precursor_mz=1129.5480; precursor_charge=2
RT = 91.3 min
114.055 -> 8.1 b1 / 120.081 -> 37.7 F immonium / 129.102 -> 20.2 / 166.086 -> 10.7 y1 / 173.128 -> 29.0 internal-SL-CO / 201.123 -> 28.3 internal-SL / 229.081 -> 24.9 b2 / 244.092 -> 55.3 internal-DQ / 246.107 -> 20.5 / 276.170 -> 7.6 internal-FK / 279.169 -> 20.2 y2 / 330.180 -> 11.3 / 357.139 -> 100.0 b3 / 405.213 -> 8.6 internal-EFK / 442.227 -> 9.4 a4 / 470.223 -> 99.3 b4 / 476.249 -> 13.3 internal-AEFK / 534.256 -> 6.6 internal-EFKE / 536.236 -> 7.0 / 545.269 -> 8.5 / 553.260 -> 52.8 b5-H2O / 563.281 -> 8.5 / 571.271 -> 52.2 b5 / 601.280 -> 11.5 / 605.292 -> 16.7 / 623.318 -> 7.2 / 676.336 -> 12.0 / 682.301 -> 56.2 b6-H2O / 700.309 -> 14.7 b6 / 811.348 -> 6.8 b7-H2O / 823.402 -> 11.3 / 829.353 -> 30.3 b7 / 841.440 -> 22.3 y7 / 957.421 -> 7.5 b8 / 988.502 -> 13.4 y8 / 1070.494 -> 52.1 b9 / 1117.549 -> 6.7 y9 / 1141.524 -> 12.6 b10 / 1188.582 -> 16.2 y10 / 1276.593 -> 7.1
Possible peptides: {"(+42.01)-ADQLTEEQIAEFKEAFSLF": "very high"}
Mods: acetylation on the N-terminus | Molecular formula: C103H152N22O35 | Theoretical neutral mass: 2257.0790 Da | Backbone bonds with an ion: 14 of 18 | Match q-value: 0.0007 | Precursor neutral mass: 2257.081 Da

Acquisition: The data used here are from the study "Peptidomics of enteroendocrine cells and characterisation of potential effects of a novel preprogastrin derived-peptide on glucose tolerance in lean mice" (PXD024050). Source organism: Mus musculus. Protease: none. Instrument | Q Exactive.